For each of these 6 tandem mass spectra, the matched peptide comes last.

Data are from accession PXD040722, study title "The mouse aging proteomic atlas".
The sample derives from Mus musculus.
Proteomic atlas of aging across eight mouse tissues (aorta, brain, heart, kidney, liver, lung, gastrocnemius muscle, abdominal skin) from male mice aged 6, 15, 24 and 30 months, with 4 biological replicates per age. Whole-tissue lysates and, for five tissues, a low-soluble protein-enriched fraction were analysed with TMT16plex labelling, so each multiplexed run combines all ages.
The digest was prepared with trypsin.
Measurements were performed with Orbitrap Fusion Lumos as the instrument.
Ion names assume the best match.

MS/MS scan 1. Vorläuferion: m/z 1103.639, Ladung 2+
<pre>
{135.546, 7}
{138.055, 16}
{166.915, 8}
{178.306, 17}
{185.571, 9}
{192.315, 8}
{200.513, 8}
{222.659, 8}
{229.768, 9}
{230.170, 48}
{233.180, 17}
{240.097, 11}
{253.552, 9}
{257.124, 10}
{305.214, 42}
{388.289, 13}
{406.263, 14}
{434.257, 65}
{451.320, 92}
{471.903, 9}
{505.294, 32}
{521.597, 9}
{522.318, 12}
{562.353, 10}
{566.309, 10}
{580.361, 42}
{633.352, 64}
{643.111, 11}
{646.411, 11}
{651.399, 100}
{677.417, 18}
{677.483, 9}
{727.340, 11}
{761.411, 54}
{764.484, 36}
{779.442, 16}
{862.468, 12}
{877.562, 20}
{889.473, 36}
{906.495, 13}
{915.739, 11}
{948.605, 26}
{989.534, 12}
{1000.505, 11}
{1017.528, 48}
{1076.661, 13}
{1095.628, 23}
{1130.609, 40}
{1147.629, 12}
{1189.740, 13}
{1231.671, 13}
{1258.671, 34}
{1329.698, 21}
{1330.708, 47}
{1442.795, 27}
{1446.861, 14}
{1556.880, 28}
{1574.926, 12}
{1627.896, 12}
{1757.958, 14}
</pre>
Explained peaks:
451.320  y1 +K[+304.2071]
580.361  y2 +E
651.399  y3 +A
764.484  y4 +I
877.562  y5 +L
948.605  y6 +A
1076.661  y7 +Q
1189.740  y8 +L
434.257  b1 +[+304.2071]-E
505.294  b2 +A
633.352  b3 +Q
761.411  b4 +Q
889.473  b5 +Q
1017.528  b6 +Q
1130.609  b7 +L
1258.671  b8 +Q
1329.698  b9 +A
1442.795  b10 +L
562.353  y2-H2O
1000.505  b6-NH3
406.263  a1
989.534  a6
257.124  int QQ
305.214  intact tag
Peptide call: [+304.2071]-EAQQQQLQALIAEK[+304.2071]
Certainty: very strong, 99%
Other contenders: none
Mods: a TMTpro tag on the N-terminus and a TMTpro tag on K14; Molecular formula: C84[13C]14H166N22[15N]4O30; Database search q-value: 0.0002; Residues the ladder does not order: none

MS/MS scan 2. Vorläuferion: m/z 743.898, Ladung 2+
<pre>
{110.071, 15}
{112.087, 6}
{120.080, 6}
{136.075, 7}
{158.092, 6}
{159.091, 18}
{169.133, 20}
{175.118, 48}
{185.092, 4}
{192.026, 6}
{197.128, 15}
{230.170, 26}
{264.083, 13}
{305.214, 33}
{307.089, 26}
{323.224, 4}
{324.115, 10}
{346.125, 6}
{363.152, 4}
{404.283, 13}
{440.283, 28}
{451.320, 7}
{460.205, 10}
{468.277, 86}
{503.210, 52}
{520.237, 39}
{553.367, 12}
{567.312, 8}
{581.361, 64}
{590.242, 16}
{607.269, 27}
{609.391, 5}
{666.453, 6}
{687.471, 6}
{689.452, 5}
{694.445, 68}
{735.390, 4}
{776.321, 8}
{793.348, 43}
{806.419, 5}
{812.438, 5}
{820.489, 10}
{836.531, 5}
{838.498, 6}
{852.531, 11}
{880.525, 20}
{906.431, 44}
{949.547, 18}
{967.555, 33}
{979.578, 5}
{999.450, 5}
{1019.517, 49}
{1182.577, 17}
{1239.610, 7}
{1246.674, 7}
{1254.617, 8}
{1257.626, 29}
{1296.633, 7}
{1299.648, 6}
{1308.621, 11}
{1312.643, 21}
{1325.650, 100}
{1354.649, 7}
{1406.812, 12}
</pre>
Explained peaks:
175.118  y1 +R
324.115  y2 +C[+45.9877]
520.237  y4 +PV
607.269  y5 +S
793.348  y6 +W
906.431  y7 +I
1019.517  y8 +I
468.277  b1 +[+304.2071]-Y
581.361  b2 +I
694.445  b3 +I
880.525  b4 +W
967.555  b5 +S
158.092  y1-NH3
307.089  y2-NH3
503.210  y4-NH3
590.242  y5-NH3
776.321  y6-NH3
949.547  b5-H2O
440.283  a1
553.367  a2
666.453  a3
852.531  a4
735.390  p-NH3++
169.133  int PV-CO
185.092  int SP
197.128  int PV
346.125  int PVC[+45.9877]
112.087  imm(R-NH3)
136.075  imm(Y)
159.091  imm(W)
305.214  intact tag
Peptide call: [+304.2071]-YIIWSPVC[+45.9877]R
Certainty: strong, 90%
Other contenders: none

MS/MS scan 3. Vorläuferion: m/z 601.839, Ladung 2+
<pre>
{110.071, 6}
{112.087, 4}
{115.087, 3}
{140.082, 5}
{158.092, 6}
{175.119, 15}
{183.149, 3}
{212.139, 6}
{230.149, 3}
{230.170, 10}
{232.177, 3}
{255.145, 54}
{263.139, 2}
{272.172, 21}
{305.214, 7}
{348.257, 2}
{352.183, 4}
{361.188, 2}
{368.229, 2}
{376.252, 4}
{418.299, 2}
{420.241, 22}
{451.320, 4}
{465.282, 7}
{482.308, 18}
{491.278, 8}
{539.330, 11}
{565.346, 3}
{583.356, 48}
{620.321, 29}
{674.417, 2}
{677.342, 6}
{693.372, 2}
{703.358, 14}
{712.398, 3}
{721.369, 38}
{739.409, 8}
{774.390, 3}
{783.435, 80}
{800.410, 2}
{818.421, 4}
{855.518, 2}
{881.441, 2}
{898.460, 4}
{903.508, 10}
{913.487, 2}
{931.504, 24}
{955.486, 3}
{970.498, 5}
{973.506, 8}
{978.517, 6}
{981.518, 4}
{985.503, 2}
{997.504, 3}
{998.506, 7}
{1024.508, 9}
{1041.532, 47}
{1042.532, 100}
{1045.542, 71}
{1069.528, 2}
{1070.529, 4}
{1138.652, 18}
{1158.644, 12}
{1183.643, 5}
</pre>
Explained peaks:
175.119  y1 +R
272.172  y2 +P
482.308  y4 +PL
583.356  y5 +T
712.398  y6 +E
783.435  y7 +A
420.241  b1 +[+304.2071]-D
491.278  b2 +A
620.321  b3 +E
721.369  b4 +T
818.421  b5 +P
931.504  b6 +L
158.092  y1-NH3
255.145  y2-NH3
368.229  y3-NH3
465.282  y4-NH3
565.346  y5-H2O
703.358  b4-H2O
800.410  b5-H2O
913.487  b6-H2O
693.372  a4
903.508  a6
112.087  imm(R-NH3)
305.214  intact tag
Peptide call: [+304.2071]-DAETPLPR
Certainty: very strong, 99%
Other contenders: none
Mods: a TMTpro tag on the N-terminus; Molecular formula: C46[13C]7H88N12[15N]2O17; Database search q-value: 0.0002; Residues the ladder does not order: none

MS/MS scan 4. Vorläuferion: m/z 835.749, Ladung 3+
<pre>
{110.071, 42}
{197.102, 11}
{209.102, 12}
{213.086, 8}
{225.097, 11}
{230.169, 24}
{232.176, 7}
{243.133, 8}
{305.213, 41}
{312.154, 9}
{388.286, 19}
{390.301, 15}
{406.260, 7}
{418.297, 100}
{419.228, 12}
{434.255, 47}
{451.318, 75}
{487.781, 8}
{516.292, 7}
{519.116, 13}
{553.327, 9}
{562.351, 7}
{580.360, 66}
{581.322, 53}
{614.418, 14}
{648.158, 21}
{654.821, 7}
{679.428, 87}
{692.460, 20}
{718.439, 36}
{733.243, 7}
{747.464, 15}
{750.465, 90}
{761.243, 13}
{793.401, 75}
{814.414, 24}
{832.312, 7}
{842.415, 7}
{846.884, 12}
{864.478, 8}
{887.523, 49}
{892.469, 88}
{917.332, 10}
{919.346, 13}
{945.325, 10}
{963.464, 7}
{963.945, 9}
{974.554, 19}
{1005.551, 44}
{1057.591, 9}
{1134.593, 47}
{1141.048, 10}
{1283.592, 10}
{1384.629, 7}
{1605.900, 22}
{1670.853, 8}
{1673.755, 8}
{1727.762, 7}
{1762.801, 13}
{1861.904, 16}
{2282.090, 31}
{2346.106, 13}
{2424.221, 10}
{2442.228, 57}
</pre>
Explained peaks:
451.318  y1 +K[+304.2071]
580.360  y2 +E
679.428  y3 +V
750.465  y4 +A
887.523  y5 +H
974.554  y6 +S
487.781  y6++
434.255  b1 +[+304.2071]-E
581.322  b2 +F
793.401  b4 +PD
892.469  b5 +V
1005.551  b6 +L
1134.593  b7 +E
1283.592  b8 +C[+45.9877]
1384.629  b9 +T
562.351  y2-H2O
1057.591  y7-CH4SO
1762.801  b13-CH4SO
406.260  a1
553.327  a2
864.478  a5
814.414  p-CH4SO+++
197.102  int SH-CO
209.102  int HA
213.086  int PD
225.097  int SH
243.133  int LE
312.154  int PDV
110.071  imm(H)
305.213  intact tag
Peptide call: [+304.2071]-EFPDVLEC[+45.9877]TM[+15.9949]SHAVEK[+304.2071]
Certainty: strong, 90%
Other contenders: none

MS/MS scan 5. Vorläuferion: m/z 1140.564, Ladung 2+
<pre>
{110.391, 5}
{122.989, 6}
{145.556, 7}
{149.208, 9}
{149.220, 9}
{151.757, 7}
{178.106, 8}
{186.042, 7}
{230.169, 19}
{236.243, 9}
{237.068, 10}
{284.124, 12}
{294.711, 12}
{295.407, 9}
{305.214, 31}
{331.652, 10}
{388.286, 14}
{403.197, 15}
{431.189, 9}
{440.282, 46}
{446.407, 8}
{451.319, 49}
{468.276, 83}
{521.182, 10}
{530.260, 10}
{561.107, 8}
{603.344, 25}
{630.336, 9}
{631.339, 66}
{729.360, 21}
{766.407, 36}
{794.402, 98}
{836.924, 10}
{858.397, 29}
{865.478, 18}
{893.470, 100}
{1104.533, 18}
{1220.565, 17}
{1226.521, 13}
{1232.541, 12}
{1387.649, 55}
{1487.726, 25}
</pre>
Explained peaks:
451.319  y1 +K[+304.2071]
729.360  y3 +C[+45.9877]E
858.397  y4 +E
1104.533  y6 +FV
1387.649  y9 +PAD
468.276  b1 +[+304.2071]-Y
631.339  b2 +Y
794.402  b3 +Y
893.470  b4 +V
440.282  a1
603.344  a2
766.407  a3
865.478  a4
284.124  int PAD
431.189  int PADF
530.260  int PADFV
305.214  intact tag
Peptide call: [+304.2071]-YYYVPADFVEC[+45.9877]EK[+304.2071]
Certainty: strong, 90%
Other contenders: none

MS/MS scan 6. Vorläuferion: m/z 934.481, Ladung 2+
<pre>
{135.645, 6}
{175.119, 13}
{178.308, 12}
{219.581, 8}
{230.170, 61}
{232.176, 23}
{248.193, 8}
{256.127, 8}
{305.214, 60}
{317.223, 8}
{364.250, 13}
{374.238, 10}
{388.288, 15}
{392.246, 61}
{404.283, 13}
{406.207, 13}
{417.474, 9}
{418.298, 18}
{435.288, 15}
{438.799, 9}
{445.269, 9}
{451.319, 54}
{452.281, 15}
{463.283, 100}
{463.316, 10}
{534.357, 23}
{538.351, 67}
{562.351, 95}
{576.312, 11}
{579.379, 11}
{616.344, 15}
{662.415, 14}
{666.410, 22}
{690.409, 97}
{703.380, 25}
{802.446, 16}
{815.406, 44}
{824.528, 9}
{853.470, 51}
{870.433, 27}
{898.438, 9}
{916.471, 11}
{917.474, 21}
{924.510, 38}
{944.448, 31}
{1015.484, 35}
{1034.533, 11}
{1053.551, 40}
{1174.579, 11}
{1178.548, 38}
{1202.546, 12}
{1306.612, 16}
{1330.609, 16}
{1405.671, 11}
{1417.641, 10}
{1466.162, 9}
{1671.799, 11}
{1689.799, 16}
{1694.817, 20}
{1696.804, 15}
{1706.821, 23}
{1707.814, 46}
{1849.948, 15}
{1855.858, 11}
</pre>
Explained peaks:
451.319  y1 +K[+304.2071]
538.351  y2 +S
666.410  y3 +Q
815.406  y4 +C[+45.9877]
944.448  y5 +E
1015.484  y6 +A
1178.548  y7 +Y
1306.612  y8 +Q
1405.671  y9 +V
392.246  b1 +[+304.2071]-S
463.283  b2 +A
562.351  b3 +V
690.409  b4 +Q
853.470  b5 +Y
924.510  b6 +A
1053.551  b7 +E
1202.546  b8 +C[+45.9877]
1330.609  b9 +Q
1417.641  b10 +S
445.269  b2-H2O
364.250  a1
435.288  a2
534.357  a3
662.415  a4
305.214  intact tag
Peptide call: [+304.2071]-SAVQYAEC[+45.9877]QSK[+304.2071]
Certainty: strong, 90%
Other contenders: none